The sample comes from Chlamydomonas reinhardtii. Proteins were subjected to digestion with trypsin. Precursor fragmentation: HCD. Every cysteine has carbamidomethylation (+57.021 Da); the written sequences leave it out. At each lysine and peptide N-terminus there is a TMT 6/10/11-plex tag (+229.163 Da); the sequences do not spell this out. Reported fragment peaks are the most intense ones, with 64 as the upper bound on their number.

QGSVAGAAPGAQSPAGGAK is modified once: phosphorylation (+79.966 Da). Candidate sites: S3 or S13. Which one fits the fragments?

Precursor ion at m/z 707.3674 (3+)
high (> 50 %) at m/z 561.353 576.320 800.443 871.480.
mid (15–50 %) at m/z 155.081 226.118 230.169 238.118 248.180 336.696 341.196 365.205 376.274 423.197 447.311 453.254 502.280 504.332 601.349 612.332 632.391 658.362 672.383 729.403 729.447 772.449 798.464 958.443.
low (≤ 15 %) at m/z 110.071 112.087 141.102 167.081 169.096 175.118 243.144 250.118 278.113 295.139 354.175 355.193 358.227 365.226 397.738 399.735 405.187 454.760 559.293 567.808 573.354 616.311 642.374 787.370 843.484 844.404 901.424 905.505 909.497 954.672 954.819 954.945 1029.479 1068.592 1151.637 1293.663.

Looking at b6 at 729.403, b7 at 800.443 and b8 at 871.480, the match is with S13, not with S3. The peptide is QGSVAGAAPGAQS[Phospho]PAGGAK, with the modification on S13.

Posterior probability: 99%
Peak labels: 141.10 = internal AP-CO, 155.08 = internal PG, 169.10 = internal AP, 226.12 = internal APG, 230.17 = whole tag, 354.18 = internal PGAQ, 358.23 = b1, 365.23 = y6++, 376.27 = y1, 399.74 = y7-H3PO4++, 447.31 = y2, 502.28 = b3, 504.33 = y3, 561.35 = y4, 573.35 = a4, 576.32 = y11-H3PO4++, 601.35 = b4, 632.39 = y5, 672.38 = b5, 729.40 = b6, 729.45 = y6, 772.45 = a7, 798.46 = y7-H3PO4, 800.44 = b7, 843.48 = a8, 871.48 = b8, 1151.64 = y11-H3PO4, 1293.66 = b13-H3PO4